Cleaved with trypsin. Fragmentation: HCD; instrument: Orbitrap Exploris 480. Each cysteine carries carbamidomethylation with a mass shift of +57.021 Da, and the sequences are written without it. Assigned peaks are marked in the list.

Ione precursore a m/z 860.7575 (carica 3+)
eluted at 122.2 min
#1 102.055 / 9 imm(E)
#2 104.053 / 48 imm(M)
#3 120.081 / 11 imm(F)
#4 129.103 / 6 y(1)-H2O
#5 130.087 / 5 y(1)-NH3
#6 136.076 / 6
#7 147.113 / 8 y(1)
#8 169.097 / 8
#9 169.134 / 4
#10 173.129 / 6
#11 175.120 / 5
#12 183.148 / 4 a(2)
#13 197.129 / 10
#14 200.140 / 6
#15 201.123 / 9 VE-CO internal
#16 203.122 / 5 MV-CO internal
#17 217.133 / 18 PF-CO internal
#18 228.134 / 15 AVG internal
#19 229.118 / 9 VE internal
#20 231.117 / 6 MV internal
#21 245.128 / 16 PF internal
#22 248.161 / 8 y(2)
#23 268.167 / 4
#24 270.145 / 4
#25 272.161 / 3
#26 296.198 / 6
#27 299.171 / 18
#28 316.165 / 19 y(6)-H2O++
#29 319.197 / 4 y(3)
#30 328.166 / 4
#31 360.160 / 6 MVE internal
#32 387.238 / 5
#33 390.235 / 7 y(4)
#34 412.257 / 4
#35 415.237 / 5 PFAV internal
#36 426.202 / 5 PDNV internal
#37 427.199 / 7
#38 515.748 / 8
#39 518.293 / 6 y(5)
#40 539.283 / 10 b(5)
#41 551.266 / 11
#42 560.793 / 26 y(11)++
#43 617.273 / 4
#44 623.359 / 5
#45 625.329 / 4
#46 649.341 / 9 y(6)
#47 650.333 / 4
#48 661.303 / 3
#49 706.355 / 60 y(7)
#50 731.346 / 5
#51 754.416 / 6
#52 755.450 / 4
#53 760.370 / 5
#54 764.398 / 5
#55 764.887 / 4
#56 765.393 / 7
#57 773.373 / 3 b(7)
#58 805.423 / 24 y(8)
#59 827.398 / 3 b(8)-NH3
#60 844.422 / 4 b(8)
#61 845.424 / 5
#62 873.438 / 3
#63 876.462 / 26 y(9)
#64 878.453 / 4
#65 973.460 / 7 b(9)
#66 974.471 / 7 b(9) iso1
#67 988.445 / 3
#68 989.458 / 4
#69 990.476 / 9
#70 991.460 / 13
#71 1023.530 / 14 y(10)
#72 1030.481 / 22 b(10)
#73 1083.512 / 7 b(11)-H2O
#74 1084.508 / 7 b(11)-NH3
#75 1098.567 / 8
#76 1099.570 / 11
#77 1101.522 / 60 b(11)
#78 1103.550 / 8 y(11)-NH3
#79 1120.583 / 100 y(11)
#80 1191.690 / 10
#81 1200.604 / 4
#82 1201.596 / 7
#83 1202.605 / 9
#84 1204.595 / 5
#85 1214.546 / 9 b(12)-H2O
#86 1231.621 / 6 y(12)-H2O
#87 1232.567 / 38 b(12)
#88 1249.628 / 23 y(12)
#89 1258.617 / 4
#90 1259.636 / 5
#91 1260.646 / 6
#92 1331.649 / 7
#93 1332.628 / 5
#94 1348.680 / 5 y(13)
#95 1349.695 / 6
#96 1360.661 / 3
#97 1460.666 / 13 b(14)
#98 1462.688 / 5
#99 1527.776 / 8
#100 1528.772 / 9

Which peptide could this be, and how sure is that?
LPDNVSFAEGAMVEPFAVGMQAATK
Assignment confidence: probable

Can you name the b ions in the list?
b5, b7, b8, b9, b10, b11, b12 and b14.

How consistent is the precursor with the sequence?
By calculation the m/z is 860.7539, which means an error of +4.1 ppm.

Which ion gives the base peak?
m/z 1120.583 represents y(11), namely the last 11 residues (PFAVGMQAATK), charge 1+.

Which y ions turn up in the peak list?
y1, y2, y3, y4, y5, y6, y7, y8, y9, y10, y11, y12 and y13.